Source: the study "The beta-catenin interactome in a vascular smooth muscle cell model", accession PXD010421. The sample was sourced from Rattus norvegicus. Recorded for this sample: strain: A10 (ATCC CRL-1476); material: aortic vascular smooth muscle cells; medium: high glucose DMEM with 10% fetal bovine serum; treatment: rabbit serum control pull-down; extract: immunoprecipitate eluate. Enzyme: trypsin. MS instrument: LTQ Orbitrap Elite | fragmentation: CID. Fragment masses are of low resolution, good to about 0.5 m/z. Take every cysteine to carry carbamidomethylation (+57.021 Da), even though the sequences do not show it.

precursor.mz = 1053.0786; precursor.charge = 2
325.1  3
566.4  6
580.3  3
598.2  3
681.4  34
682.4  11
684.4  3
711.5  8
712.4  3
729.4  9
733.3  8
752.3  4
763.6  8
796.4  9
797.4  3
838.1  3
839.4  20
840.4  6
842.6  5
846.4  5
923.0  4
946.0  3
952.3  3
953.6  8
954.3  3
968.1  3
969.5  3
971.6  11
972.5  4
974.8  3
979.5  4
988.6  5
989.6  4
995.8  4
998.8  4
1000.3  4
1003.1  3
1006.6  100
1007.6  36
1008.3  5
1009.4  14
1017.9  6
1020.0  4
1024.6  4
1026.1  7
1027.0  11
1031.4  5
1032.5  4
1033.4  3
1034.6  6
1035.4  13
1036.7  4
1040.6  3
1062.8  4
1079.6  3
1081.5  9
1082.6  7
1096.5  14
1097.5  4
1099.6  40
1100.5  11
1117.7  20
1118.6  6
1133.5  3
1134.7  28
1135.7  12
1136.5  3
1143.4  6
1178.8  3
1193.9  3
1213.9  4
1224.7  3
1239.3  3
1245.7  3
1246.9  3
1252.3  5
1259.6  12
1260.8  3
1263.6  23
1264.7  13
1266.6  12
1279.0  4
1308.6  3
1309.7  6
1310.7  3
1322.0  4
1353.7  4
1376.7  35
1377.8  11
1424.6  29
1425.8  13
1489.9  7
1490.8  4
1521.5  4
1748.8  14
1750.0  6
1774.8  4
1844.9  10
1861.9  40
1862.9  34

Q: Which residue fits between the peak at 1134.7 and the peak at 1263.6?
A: Delta = 128.9; match: glutamate (E) (residue mass 129.0).

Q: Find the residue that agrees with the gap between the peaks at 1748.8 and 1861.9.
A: That is a gap of 113.1, so it matches leucine or isoleucine (L/I) (residue mass 113.1).

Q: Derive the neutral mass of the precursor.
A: It comes to 2104.143 Da, via (m/z − 1.00728) × 2.

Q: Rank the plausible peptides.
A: ITSEGQILEQPLDPNLIPK [0.99]

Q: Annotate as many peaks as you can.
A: y9 at 1006.6; b17 at 1861.9; b10 at 1099.6; y9+i at 1007.6; y12 at 1376.7; y6 at 681.4; b17+i at 1862.9; b13 at 1424.6; y10 at 1134.7; y11 at 1263.6; b16 at 1748.8; y11+i at 1264.7; b13+i at 1425.8; y10+i at 1135.7; y12+i at 1377.8; b10+i at 1100.5; b9 at 971.6; y6+i at 682.4; b17-NH3 at 1844.9; b10-H2O at 1081.5; y7 at 796.4; b7 at 729.4; b9-H2O at 953.6; b7-H2O at 711.5; y13 at 1489.9; y5-H2O at 566.4; b16+i at 1750.0; b12 at 1309.7; y9-H2O at 988.6; y13+i at 1490.8; b9+i at 972.5; y15^2 at 838.1; y11-H2O at 1245.7; y17^2 at 946.0; b6-H2O at 598.2; b12+i at 1310.7; y7+i at 797.4

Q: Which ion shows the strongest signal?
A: m/z 1006.6: y9, the last 9 residues (PLDPNLIPK), charge 1+.